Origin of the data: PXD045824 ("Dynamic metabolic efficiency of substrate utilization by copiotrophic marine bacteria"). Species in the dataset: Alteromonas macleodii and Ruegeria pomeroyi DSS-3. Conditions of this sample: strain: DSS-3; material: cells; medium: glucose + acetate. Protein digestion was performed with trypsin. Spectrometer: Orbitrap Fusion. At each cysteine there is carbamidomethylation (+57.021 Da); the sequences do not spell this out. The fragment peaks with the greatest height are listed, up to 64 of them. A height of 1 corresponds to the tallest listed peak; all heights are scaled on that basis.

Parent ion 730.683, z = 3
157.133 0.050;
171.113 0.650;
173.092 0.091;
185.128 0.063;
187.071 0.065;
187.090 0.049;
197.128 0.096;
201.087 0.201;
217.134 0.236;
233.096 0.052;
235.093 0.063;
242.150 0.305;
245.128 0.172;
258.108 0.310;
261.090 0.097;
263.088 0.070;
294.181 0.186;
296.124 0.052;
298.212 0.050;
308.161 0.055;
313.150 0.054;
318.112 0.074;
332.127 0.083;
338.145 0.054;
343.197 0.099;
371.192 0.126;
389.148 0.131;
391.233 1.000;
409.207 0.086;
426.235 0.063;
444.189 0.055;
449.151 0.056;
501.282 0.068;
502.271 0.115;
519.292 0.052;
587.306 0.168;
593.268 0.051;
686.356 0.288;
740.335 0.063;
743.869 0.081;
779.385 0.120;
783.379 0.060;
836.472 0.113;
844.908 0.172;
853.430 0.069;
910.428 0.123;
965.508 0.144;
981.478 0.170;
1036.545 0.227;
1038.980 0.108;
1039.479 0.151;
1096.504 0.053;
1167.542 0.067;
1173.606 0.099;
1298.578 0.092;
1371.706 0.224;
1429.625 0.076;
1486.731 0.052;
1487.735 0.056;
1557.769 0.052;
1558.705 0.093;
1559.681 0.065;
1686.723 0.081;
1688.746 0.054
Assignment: IGAEMMADPTHAEGFLQPFK
Confidence: very strong, 99%
PTMs: none
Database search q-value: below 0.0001
Protein match: Mechanosensitive ion channel family protein (SPO1871, Q5LS97)
Assigned peaks:
294.181 → y2
391.233 → y3
519.292 → y4
836.472 → y7
965.508 → y8
1036.545 → y9
1173.606 → y10
587.306 → y10++
1371.706 → y12
686.356 → y12++
1486.731 → y13
743.869 → y13++
1557.769 → y14
779.385 → y14++
844.908 → y15++
910.428 → y16++
1038.980 → y19++
171.113 → b2
242.150 → b3
371.192 → b4
501.282 → y4-H2O
343.197 → a4
173.092 → int AE-CO
187.071 → int AD
201.087 → int AE
217.134 → int PF-CO
233.096 → int EM-CO
235.093 → int MM-CO
245.128 → int PF
258.108 → int GAE
261.090 → int EM
263.088 → int MM
318.112 → int MAD
332.127 → int AEM
338.145 → int HAE
389.148 → int GAEM
449.151 → int MMAD
593.268 → int PTHAEG
1039.479 → y19++ isotope
1487.735 → y13 isotope